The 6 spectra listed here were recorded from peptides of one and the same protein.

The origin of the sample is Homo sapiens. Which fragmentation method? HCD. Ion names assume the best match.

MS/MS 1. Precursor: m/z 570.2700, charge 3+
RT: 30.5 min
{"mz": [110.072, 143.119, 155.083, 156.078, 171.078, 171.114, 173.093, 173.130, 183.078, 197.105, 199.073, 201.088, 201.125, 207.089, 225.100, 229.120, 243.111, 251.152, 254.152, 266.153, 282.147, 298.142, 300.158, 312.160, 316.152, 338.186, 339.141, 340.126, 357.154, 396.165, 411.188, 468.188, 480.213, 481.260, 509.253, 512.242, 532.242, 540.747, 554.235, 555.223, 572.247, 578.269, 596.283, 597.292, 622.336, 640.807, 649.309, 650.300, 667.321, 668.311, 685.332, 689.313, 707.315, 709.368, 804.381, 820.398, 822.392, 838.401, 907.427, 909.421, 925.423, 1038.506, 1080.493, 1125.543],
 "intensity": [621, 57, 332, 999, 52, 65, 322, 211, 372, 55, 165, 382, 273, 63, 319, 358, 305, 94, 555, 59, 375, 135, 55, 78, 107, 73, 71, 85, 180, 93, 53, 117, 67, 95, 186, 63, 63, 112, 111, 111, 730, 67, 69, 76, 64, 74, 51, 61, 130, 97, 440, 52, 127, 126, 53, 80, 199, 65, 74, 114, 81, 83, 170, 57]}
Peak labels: 156.078 -> y1; 572.247 -> y5; 110.072 -> Imm-H; 685.332 -> y6; 201.088 -> b2; 282.147 -> b3-18; 183.078 -> b2-18; 229.120 -> int VE; 173.093 -> a2; 225.100 -> y2-18; 243.111 -> y2; 201.125 -> int SL; 173.130 -> int SL-28; 822.392 -> y7; 357.154 -> y3; 1080.493 -> y10; 298.142 -> int VES-18; 667.321 -> y6-18; 468.188 -> y4-17; 909.421 -> y8; 540.747 -> y10^2; 555.223 -> y5-17; 554.235 -> y5-18; 316.152 -> int VES; 668.311 -> y6-17; 251.152 -> int HL; 396.165 -> int GNSH; 340.126 -> y3-17; 597.292 -> y11^2; 640.807 -> y12^2; 338.186 -> int SHL; 339.141 -> y3-18; 171.114 -> int AV; 512.242 -> y9^2; 143.119 -> int AV-28; 300.158 -> b3; 411.188 -> b4-18; 804.381 -> y7-18
Sequence: EAVESLGNSHLSQNSH
Assignment confidence: very high
Next best: n/a

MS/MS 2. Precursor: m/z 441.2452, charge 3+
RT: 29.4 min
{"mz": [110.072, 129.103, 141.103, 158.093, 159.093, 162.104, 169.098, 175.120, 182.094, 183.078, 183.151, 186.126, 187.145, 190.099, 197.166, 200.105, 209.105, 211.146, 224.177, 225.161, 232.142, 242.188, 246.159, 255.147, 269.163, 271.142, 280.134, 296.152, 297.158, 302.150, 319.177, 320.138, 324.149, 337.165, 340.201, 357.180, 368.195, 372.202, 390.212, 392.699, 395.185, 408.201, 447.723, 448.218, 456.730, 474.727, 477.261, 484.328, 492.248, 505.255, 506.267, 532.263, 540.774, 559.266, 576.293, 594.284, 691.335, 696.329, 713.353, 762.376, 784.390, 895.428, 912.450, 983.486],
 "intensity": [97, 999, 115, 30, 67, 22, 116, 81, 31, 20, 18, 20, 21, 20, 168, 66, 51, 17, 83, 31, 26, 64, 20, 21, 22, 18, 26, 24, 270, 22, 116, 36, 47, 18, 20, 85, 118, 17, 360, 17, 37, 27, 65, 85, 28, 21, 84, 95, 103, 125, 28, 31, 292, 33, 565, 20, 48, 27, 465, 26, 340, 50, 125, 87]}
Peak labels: 576.293 -> y5; 713.353 -> y6; 390.212 -> y4; 784.390 -> y7; 540.774 -> y10^2; 297.158 -> int PAQ; 912.450 -> y8; 505.255 -> int PAQAH; 368.195 -> int PAQA; 319.177 -> y3; 169.098 -> int PA; 141.103 -> int PA-28; 492.248 -> y9^2; 110.072 -> Imm-H; 983.486 -> y9; 357.180 -> y6^2; 448.218 -> y8-17^2; 224.177 -> b2-18; 175.120 -> y1; 159.093 -> Imm-W; 200.105 -> int AQ; 447.723 -> y8-18^2; 242.188 -> b2; 209.105 -> int AH; 895.428 -> y8-17; 691.335 -> int PAQAHW; 324.149 -> int HW; 395.185 -> int AHW; 559.266 -> y5-17; 225.161 -> b2-17; 532.263 -> y10-17^2; 158.093 -> y1-17; 456.730 -> y8^2; 696.329 -> y6-17; 408.201 -> int AQAH; 280.134 -> y5-17^2; 232.142 -> y2; 296.152 -> int HW-28; 302.150 -> y3-17; 271.142 -> int AQA; 183.151 -> int LP-28; 337.165 -> int QAH; 372.202 -> y4-18; 392.699 -> y7^2; 211.146 -> int LP
Sequence: KLPAQAHWASGR
Assignment confidence: very high
Next best: n/a

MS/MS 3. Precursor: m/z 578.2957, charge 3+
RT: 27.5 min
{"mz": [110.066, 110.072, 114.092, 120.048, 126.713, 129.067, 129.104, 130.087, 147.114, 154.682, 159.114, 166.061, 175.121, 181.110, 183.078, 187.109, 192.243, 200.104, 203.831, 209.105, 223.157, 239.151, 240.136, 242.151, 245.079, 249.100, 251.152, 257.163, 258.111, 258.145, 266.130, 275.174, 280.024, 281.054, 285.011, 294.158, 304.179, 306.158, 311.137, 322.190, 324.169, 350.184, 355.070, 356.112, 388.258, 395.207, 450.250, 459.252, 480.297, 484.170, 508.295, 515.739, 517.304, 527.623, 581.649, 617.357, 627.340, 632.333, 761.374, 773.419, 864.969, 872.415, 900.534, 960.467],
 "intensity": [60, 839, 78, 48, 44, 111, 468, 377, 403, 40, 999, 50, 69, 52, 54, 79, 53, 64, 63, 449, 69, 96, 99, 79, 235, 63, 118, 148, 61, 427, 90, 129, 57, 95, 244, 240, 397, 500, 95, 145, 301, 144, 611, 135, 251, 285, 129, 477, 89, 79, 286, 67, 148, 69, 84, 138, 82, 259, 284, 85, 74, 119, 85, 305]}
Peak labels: 159.114 -> a2; 110.072 -> Imm-H; 306.158 -> b3-18; 459.252 -> int HALH; 129.104 -> y1-18; 209.105 -> int HA; 258.145 -> y2-17; 147.114 -> y1; 130.087 -> y1-17; 960.467 -> y8; 324.169 -> b3; 508.295 -> b5; 395.207 -> b4; 761.374 -> y6; 632.333 -> y5; 388.258 -> y3; 245.079 -> int ED; 257.163 -> y2-18; 517.304 -> y4; 322.190 -> int HAL; 275.174 -> y2; 450.250 -> int ALHQ; 872.415 -> y7-17; 251.152 -> int LH; 266.130 -> int HQ; 480.297 -> a5; 773.419 -> b7; 627.340 -> b6-18; 187.109 -> b2; 242.151 -> int LQ; 223.157 -> int LH-28; 200.104 -> int QA; 258.111 -> int QE; 181.110 -> int HA-28
Sequence: SVHALHQAQEDELQK
Assignment confidence: very high
Next best: n/a

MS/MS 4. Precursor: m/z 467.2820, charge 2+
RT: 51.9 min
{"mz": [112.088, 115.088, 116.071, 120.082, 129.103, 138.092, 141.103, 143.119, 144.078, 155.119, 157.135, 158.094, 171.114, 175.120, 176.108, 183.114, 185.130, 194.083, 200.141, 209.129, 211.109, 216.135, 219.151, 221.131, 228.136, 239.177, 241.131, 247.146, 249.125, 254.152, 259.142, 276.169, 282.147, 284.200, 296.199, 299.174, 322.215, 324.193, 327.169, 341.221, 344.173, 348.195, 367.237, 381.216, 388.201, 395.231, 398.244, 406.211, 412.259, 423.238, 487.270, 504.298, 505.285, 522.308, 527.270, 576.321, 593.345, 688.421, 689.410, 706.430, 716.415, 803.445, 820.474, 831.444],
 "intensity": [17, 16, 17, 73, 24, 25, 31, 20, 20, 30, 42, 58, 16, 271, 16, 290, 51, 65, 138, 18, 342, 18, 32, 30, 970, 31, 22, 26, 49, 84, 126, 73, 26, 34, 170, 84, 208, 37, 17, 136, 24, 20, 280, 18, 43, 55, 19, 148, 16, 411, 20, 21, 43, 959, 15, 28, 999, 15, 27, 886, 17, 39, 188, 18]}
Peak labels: 593.345 -> y5; 228.136 -> b2; 522.308 -> y4; 706.430 -> y6; 423.238 -> y3; 211.109 -> b2-17; 175.120 -> y1; 820.474 -> y7; 406.211 -> y3-17; 200.141 -> a2; 341.221 -> b3; 259.142 -> y2-17; 299.174 -> int NLA; 120.082 -> Imm-F; 276.169 -> y2; 158.094 -> y1-17; 395.231 -> b4-17; 185.130 -> int LA; 249.125 -> int FT; 505.285 -> y4-17; 157.135 -> int LA-28; 803.445 -> y7-17; 324.193 -> b3-17; 284.200 -> int LAV; 219.151 -> int VF-28; 221.131 -> int FT-28; 576.321 -> y5-17; 689.410 -> y6-17; 247.146 -> int VF; 504.298 -> y4-18; 143.119 -> int AV-28; 348.195 -> int VFT; 398.244 -> int NLAV; 112.088 -> Imm-R-17; 171.114 -> int AV; 412.259 -> b4; 688.421 -> y6-18
Sequence: LNLAVFTR
Assignment confidence: very high
Next best: n/a

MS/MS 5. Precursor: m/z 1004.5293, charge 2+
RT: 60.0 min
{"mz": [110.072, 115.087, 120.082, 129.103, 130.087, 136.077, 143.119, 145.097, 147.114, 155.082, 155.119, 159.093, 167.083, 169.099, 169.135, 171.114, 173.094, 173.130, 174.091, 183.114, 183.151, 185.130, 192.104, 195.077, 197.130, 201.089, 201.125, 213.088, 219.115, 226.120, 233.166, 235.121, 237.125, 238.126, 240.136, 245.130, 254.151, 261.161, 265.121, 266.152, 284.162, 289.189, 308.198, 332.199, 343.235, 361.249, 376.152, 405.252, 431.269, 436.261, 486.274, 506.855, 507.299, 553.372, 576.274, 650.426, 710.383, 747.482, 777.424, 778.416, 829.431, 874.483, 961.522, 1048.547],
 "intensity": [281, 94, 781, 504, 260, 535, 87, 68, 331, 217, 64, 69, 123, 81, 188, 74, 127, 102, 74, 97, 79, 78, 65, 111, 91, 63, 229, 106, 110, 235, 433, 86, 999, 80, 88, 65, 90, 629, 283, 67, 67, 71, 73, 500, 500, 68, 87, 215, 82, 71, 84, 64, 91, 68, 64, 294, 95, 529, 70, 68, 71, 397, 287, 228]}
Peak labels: 120.082 -> Imm-F; 261.161 -> b2; 129.103 -> y1-18; 332.199 -> b3; 233.166 -> a2; 874.483 -> y10; 147.114 -> y1; 961.522 -> y11; 130.087 -> y1-17; 226.120 -> int PAG; 201.125 -> y2-17; 1048.547 -> y12; 507.299 -> y5; 431.269 -> b4; 289.189 -> y3; 436.261 -> y4; 777.424 -> y9
Sequence: FLAVTAEDLSSPAGAAAFAAK
Assignment confidence: very high
Next best: n/a

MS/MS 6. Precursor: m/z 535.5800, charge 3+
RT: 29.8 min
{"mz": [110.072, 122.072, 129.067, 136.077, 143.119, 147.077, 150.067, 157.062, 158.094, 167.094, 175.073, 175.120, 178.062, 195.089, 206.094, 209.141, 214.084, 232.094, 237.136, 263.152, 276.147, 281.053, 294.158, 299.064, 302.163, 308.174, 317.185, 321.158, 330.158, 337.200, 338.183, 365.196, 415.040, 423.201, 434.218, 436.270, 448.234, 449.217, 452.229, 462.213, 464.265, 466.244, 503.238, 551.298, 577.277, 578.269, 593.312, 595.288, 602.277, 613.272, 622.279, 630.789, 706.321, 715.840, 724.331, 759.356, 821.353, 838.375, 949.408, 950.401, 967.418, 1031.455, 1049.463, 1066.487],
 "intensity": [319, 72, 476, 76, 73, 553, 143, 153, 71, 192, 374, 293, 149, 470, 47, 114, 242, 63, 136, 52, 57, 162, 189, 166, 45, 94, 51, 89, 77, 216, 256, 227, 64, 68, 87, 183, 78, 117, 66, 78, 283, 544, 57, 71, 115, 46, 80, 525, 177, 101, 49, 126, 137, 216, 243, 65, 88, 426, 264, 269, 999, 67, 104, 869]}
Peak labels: 967.418 -> y7; 1066.487 -> y8; 147.077 -> a2; 466.244 -> y3; 595.288 -> y4; 195.089 -> int GH; 838.375 -> y6; 175.073 -> b2; 110.072 -> Imm-H; 175.120 -> y1; 949.408 -> y7-18; 338.183 -> y2; 724.331 -> y5; 214.084 -> b3-18; 365.196 -> int GLGH; 715.840 -> y12^2; 167.094 -> int GH-28; 294.158 -> int GHV; 602.277 -> y9^2; 157.062 -> b2-18; 706.321 -> y5-18; 237.136 -> int HV; 630.789 -> y10^2; 449.217 -> y3-17; 577.277 -> y4-18; 209.141 -> int HV-28; 1049.463 -> y8-17; 308.174 -> int LGH; 321.158 -> y2-17; 821.353 -> y6-17; 448.234 -> y3-18; 136.077 -> Imm-Y; 158.094 -> y1-17; 423.201 -> int GHVE; 759.356 -> y13^2; 232.094 -> b3; 622.279 -> y10-17^2
Sequence: SSGLGHVENEEQYR
Assignment confidence: high
Next best: n/a

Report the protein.
Arf-GAP with SH3 domain, ANK repeat and PH domain-containing protein 3 (ASAP3, Q8TDY4).

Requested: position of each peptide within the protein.
FLAVTAEDLSSPAGAAAFAAK (10-30), SSGLGHVENEEQYR (64-77), EAVESLGNSHLSQNSH (78-93), LNLAVFTR (100-107), SVHALHQAQEDELQK (246-260), KLPAQAHWASGR (714-725).

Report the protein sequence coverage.
Covered residues: 86/903 (10%).